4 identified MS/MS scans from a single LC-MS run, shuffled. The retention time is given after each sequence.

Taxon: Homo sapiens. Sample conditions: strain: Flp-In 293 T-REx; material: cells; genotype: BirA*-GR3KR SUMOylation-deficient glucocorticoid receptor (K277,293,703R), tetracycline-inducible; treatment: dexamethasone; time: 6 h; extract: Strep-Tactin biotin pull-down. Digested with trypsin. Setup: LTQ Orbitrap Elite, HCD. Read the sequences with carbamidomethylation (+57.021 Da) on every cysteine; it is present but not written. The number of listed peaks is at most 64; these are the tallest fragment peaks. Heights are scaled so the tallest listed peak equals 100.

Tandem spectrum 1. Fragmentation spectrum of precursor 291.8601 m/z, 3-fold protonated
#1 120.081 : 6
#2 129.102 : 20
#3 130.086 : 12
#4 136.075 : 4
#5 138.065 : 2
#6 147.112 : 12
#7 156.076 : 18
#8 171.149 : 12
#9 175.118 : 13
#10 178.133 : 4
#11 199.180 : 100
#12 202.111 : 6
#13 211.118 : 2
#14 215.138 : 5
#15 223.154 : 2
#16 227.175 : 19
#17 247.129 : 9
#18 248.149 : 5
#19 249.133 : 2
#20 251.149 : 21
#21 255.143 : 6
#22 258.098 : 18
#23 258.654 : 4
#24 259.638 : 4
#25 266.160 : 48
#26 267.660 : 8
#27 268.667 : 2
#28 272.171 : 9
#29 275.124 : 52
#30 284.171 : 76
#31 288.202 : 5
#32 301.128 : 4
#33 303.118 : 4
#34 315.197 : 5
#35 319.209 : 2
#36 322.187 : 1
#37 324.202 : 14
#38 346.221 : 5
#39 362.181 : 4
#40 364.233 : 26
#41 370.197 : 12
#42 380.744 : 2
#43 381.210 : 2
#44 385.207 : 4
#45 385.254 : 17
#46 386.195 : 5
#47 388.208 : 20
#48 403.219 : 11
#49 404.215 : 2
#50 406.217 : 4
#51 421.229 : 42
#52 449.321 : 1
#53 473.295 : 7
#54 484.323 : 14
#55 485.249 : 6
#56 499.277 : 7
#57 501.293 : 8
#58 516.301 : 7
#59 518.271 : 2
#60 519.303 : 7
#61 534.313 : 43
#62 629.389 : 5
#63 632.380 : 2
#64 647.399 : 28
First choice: LILLHHK [99%]
Annotated peaks:
| m/z | ion |
|---|---|
| 147.11 | y1 |
| 284.17 | y2 |
| 421.23 | y3 |
| 211.12 | y3^2+ |
| 534.31 | y4 |
| 267.66 | y4^2+ |
| 647.40 | y5 |
| 324.20 | y5^2+ |
| 380.74 | y6^2+ |
| 227.18 | b2 |
| 364.23 | b6^2+ |
| 129.10 | y1-H2O |
| 130.09 | y1-NH3 |
| 266.16 | y2-H2O |
| 403.22 | y3-H2O |
| 516.30 | y4-H2O |
| 199.18 | a2 |
| 223.15 | int LH-CO |
| 247.13 | int HH-CO |
| 251.15 | int LH |
| 275.12 | int HH |
| 388.21 | int LHH |
| 501.29 | int LLHH |
tR = 17.7 min

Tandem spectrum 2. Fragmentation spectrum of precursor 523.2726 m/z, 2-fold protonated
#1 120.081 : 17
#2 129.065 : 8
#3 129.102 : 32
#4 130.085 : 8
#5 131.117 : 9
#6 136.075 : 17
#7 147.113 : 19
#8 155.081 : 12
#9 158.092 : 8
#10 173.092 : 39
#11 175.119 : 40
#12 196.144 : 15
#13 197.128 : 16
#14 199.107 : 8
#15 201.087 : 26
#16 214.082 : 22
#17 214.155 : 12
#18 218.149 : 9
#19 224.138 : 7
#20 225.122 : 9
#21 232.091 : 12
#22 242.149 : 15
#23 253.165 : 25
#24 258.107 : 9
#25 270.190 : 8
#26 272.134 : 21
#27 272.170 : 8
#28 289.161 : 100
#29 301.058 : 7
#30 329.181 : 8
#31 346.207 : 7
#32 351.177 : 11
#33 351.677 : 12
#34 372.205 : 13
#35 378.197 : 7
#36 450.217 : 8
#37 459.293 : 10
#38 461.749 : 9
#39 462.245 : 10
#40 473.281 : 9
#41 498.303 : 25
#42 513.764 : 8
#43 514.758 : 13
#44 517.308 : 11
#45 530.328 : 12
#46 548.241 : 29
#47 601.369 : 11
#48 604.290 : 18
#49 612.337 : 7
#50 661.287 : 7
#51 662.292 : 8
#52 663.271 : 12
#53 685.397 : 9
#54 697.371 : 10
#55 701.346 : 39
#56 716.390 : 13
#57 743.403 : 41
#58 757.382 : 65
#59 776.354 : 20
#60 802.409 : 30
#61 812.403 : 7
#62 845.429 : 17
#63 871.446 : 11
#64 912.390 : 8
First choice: LRLDGSDNR [99%]
Annotated peaks:
| m/z | ion |
|---|---|
| 175.12 | y1 |
| 289.16 | y2 |
| 548.24 | y5 |
| 663.27 | y6 |
| 776.35 | y7 |
| 270.19 | b2 |
| 498.30 | b4 |
| 757.38 | b7 |
| 158.09 | y1-NH3 |
| 272.13 | y2-NH3 |
| 253.17 | b2-NH3 |
| 514.76 | parent-NH3^2+ |
tR = 13.6 min

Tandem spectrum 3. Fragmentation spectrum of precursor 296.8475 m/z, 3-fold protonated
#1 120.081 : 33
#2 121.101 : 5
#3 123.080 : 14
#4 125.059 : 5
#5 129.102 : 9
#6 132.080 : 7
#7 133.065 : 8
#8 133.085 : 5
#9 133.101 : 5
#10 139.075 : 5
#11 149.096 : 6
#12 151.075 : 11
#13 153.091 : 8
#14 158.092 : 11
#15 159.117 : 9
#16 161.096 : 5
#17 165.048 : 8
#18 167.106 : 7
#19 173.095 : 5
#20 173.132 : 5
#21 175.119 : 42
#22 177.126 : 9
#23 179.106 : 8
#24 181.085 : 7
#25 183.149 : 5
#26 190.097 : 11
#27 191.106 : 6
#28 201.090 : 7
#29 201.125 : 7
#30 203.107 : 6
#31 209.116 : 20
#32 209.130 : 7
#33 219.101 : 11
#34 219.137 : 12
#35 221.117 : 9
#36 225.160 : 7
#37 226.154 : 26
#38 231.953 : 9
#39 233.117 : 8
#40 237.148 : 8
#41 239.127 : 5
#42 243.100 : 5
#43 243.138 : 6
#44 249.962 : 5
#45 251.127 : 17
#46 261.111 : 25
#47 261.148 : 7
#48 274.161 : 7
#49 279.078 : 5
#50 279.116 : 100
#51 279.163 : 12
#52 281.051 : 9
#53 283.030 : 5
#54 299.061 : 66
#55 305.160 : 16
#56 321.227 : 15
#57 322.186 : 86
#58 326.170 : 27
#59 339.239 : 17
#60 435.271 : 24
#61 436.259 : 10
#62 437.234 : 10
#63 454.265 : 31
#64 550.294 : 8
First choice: KPLDLFR [98%]
Annotated peaks:
| m/z | ion |
|---|---|
| 175.12 | y1 |
| 322.19 | y2 |
| 435.27 | y3 |
| 550.29 | y4 |
| 226.15 | b2 |
| 339.24 | b3 |
| 454.27 | b4 |
| 158.09 | y1-NH3 |
| 305.16 | y2-NH3 |
| 209.13 | b2-NH3 |
| 321.23 | b3-H2O |
| 436.26 | b4-H2O |
| 326.17 | int PLD |
| 120.08 | Imm-F |
tR = 27.4 min

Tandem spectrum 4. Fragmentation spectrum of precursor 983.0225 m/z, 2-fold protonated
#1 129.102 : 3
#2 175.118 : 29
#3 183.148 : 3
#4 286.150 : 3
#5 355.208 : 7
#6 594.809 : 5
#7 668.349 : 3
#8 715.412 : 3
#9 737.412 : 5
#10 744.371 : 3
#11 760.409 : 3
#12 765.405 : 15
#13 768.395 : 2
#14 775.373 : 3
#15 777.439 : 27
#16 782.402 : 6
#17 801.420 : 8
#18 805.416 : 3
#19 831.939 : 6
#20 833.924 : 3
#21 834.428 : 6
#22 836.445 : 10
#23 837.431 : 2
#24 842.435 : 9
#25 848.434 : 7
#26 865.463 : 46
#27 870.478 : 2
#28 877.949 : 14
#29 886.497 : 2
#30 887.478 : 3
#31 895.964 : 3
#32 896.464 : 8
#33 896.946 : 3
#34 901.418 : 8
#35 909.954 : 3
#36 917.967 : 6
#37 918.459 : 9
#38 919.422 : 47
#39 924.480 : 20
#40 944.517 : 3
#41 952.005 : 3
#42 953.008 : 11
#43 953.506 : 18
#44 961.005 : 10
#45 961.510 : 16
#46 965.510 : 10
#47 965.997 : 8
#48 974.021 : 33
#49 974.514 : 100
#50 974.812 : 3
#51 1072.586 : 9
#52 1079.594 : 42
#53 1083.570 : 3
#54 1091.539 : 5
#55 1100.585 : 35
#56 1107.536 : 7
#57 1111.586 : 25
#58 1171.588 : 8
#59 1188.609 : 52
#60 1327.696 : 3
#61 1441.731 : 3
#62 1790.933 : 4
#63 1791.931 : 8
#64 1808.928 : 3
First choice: LPAGPANRPPEPHTQVQR [99%]
Annotated peaks:
| m/z | ion |
|---|---|
| 175.12 | y1 |
| 865.46 | y7 |
| 1188.61 | y10 |
| 594.81 | y10^2+ |
| 765.41 | y13^2+ |
| 842.44 | y15^2+ |
| 877.95 | y16^2+ |
| 777.44 | b8 |
| 1100.59 | b11 |
| 782.40 | b15^2+ |
| 831.94 | b16^2+ |
| 1790.93 | b17 |
| 895.96 | b17^2+ |
| 286.15 | y2-NH3 |
| 848.43 | y7-NH3 |
| 1171.59 | y10-NH3 |
| 1327.70 | y11-NH3 |
| 1441.73 | y12-NH3 |
| 805.42 | y14-NH3^2+ |
| 833.92 | y15-NH3^2+ |
| 917.97 | y17-NH3^2+ |
| 760.41 | b8-NH3 |
| 1083.57 | b11-NH3 |
| 183.15 | a2 |
| 1072.59 | a11 |
| 974.02 | parent-H2O^2+ |
| 974.51 | parent-NH3^2+ |
| 834.43 | y15-NH3^2+ 13C |
tR = 18.4 min